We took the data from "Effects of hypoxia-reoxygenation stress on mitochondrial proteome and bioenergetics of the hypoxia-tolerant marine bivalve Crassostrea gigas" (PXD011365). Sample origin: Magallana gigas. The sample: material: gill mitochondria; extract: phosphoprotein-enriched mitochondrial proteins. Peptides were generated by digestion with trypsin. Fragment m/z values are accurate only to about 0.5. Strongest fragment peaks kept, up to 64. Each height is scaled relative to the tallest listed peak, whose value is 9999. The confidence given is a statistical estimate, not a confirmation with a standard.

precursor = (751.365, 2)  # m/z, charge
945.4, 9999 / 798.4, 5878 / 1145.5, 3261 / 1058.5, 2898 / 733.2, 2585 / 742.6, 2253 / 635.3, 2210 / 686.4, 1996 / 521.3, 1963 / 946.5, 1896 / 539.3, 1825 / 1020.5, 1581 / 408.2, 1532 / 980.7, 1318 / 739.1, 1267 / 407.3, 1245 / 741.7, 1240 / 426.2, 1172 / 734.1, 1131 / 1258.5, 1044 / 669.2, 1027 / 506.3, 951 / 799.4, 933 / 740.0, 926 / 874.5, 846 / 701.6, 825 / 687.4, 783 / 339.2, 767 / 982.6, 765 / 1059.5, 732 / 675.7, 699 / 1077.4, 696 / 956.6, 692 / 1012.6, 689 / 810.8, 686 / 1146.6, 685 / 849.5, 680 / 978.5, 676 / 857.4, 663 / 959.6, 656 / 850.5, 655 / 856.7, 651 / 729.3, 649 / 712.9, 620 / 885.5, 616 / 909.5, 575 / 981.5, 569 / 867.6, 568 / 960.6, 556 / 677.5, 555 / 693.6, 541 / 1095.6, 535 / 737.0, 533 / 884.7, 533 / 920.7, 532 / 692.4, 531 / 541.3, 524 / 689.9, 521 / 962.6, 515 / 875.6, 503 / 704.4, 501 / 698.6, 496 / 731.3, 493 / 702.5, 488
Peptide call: ENLSLFYEVMEK (0.99)
Elemental formula: C68H104N14O22S
Theoretical neutral mass: 1500.7170 Da
Intensity explained: 56%
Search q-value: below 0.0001
Measured neutral mass: 1500.715 Da
Residues the ladder does not order: E1-N2, M10-K12
Peak assignments:
407.3	y3 +MEK
506.3	y4 +V
635.3	y5 +E
798.4	y6 +Y
945.4	y7 +F
1058.5	y8 +L
1145.5	y9 +S
1258.5	y10 +L
704.4	b6
1095.6	b9 +YEV
339.2	b3-H2O
426.2	b4-H2O
539.3	b5-H2O
686.4	b6-H2O
849.5	b7-H2O
978.5	b8-H2O
1077.4	b9-H2O
742.6	p-H2O^2
799.4	y6 iso1
946.5	y7 iso1
1059.5	y8 iso1
1146.6	y9 iso1